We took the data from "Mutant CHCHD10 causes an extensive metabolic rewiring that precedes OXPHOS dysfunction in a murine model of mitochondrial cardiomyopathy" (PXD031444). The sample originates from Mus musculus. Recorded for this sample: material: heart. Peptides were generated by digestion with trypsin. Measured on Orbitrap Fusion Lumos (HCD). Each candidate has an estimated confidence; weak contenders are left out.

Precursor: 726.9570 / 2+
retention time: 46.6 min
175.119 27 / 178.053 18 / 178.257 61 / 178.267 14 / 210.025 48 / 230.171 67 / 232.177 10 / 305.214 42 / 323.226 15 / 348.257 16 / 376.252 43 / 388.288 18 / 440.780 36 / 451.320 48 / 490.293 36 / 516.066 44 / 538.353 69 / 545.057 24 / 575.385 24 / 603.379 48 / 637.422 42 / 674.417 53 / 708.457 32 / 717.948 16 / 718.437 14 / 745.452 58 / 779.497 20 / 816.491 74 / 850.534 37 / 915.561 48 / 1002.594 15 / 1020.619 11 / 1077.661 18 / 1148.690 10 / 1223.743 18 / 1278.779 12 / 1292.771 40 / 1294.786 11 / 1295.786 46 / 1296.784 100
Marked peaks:
305.21,cleaved tag
348.26,a1
376.25,b1
451.32,y1
490.29,b3
538.35,y2
575.39,a4
603.38,b4
637.42,y3
674.42,b5
708.46,y4
717.95,p-H2O^2
718.44,p-NH3^2
745.45,b6
779.50,y5
816.49,b7
850.53,y6
915.56,b8
1002.59,b9
1077.66,y9
Possible identities:
1. [TMTpro]-AGGIAAAVSK[TMTpro] | 99%
Error: +2.6 ppm; Intensity explained: 54%; Bond coverage: 8 of 9; Protein match: ADP/ATP translocase 1 (Slc25a4, P48962); Protein's organism: Mus musculus; Observed mass: 1451.899 Da